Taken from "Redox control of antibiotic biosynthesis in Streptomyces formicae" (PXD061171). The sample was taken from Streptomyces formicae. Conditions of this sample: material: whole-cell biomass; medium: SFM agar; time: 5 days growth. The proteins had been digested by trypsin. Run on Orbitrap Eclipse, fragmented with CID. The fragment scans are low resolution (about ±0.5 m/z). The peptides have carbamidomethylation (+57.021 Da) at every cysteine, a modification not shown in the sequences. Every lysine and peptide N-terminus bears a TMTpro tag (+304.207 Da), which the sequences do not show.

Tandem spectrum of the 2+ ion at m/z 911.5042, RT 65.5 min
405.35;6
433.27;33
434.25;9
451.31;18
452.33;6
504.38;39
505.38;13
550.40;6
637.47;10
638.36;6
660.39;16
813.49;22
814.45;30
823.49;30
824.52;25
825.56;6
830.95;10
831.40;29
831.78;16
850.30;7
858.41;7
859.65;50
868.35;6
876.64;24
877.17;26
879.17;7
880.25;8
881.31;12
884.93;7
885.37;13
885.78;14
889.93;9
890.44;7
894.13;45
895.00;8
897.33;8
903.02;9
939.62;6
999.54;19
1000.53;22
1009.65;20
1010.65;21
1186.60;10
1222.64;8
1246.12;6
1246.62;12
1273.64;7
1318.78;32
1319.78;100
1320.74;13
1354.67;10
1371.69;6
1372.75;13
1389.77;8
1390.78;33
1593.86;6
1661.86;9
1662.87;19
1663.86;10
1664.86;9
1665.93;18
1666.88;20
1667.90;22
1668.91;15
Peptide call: QAPPDADWSVK
How sure: secure
Modifications: only the fixed ones
Molecular formula: C70[13C]14H130N16[15N]4O24
Calculated monoisotopic mass: 1820.9918 Da
Mass error: +1.1 ppm
Explained intensity: 28%
Bonds covered: 7 of 10
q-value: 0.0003
Neutral mass: 1820.994 Da
Annotation:
451.31 → y1 +K
550.40 → y2 +V
637.47 → y3 +S
823.49 → y4 +W
1009.65 → y6 +AD
1318.78 → y9 +PPD
1389.77 → y10 +A
433.27 → b1 +Q
504.38 → b2 +A
813.49 → b5 +PPD
999.54 → b7 +AD
1371.69 → b10 +WSV
1372.75 → y10-NH3
1354.67 → b10-NH3
405.35 → a1
434.25 → b1 M+1
452.33 → y1 M+1
505.38 → b2 M+1